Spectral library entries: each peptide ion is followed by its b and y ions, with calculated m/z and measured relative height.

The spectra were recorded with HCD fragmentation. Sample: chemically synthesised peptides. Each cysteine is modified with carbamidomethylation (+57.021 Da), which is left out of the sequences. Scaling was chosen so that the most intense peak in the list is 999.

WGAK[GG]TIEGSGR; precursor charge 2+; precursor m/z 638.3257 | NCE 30
175.12 40 y1
232.14 60 y2
244.11 170 b2
315.15 110 b3
319.17 50 y3
376.19 390 y4
481.26 190 y8++
505.24 410 y5
516.78 240 y9++
545.29 170 y10++
557.28 160 b4
618.32 380 y6
658.33 60 b5
719.37 999 y7
771.41 50 b6
900.46 40 b7
961.51 280 y8
1032.54 180 y9
1044.51 20 b9
1089.56 350 y10

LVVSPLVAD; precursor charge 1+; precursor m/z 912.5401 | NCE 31
213.16 480 b2
304.15 190 y3
312.23 310 b3
399.26 230 b4
496.31 599 b5
514.29 999 y5
601.32 200 y6
609.40 639 b6
708.47 90 b7

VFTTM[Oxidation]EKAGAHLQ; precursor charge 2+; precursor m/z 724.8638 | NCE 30
147.08 549 y1
247.14 549 b2
260.16 350 y2
348.19 180 b3
397.22 230 y3
468.26 100 y4
500.75 100 y9++
525.28 230 y5
551.27 250 y10++
595.29 450 b11++
596.32 260 y6
601.80 669 y11++
651.83 210 b12++
675.33 400 y12++
724.41 999 y7
853.45 230 y8
924.45 80 b8
1000.49 120 y9
1052.51 80 b10
1101.54 200 y10
1189.57 120 b11
1202.58 220 y11